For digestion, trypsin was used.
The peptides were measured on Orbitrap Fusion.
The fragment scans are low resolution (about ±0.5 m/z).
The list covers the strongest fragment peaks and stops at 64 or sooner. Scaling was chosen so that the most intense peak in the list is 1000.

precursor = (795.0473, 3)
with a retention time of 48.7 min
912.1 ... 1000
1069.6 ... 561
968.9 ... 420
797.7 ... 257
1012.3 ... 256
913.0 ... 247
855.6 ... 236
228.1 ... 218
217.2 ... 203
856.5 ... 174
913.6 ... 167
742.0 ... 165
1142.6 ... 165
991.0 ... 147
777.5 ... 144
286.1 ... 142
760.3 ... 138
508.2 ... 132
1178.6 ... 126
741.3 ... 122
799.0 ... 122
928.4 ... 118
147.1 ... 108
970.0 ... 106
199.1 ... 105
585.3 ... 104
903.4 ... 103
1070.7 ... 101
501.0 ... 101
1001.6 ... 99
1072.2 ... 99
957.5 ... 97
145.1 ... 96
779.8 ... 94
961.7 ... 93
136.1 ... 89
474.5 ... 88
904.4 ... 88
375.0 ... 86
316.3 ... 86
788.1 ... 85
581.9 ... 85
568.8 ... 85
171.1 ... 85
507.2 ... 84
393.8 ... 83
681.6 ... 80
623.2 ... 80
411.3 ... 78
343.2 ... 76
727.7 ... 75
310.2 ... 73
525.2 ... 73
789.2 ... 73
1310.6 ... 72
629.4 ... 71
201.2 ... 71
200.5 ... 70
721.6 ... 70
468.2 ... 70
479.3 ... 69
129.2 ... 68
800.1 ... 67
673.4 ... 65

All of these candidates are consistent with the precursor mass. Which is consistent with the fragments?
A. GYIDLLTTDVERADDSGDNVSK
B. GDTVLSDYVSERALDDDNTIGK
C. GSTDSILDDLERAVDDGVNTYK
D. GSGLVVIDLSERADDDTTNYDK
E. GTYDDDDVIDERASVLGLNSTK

C, that is, GSTDSILDDLERAVDDGVNTYK.

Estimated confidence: 99%
Labelled peaks:
147.1  y1
310.2  y2
411.3  y3
525.2  y4
681.6  y6
855.6  y15²⁺
912.1  y16²⁺
968.9  y17²⁺
1012.3  y18²⁺
1069.6  y19²⁺
145.1  b2
129.2  y1-H2O
507.2  y4-H2O
508.2  y4-NH3
228.1  b3-H2O
343.2  b4-H2O
136.1  imm Y